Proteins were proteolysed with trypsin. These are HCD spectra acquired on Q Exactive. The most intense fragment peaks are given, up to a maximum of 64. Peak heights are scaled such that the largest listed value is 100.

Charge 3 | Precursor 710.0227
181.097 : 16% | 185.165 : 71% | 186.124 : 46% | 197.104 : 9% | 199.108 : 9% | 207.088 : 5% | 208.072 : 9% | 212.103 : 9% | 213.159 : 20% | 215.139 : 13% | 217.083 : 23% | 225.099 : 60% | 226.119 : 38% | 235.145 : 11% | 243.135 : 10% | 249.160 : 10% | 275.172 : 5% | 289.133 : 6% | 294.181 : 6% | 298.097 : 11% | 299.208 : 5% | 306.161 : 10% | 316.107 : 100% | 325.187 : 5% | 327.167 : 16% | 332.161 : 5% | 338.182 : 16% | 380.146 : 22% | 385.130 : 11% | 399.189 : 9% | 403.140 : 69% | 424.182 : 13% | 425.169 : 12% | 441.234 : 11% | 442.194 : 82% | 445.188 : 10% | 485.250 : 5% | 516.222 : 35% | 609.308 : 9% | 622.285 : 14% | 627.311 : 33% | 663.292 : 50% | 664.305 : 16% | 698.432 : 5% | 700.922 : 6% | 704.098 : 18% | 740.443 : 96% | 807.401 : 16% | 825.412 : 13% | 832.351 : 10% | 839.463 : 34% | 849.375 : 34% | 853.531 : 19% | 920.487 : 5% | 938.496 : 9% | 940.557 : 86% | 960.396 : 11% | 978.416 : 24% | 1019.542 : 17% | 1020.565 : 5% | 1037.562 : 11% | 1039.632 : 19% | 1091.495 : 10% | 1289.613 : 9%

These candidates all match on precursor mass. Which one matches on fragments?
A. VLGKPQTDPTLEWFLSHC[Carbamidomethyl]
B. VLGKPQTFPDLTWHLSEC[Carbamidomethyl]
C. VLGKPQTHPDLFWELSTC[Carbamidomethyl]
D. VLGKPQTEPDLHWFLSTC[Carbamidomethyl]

Candidate A, VLGKPQTDPTLEWFLSHC[Carbamidomethyl].

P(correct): 99%
Marked peaks: 316.107 [y2 +HC[Carbamidomethyl]], 403.140 [y3 +S], 516.222 [y4 +L], 663.292 [y5 +F], 849.375 [y6 +W], 978.416 [y7 +E], 1091.495 [y8 +L], 1289.613 [y10 +PT], 213.159 [b2 +VL], 839.463 [b8], 1037.562 [b10 +PT], 298.097 [y2-H2O], 385.130 [y3-H2O], 960.396 [y7-H2O], 1019.542 [b10-H2O], 185.165 [a2], 299.208 [int LGK], 327.167 [int PQT], 338.182 [int LSH], 441.234 [int PTLE], 442.194 [int PQTD], 485.250 [int FLSH], 627.311 [int PTLEW]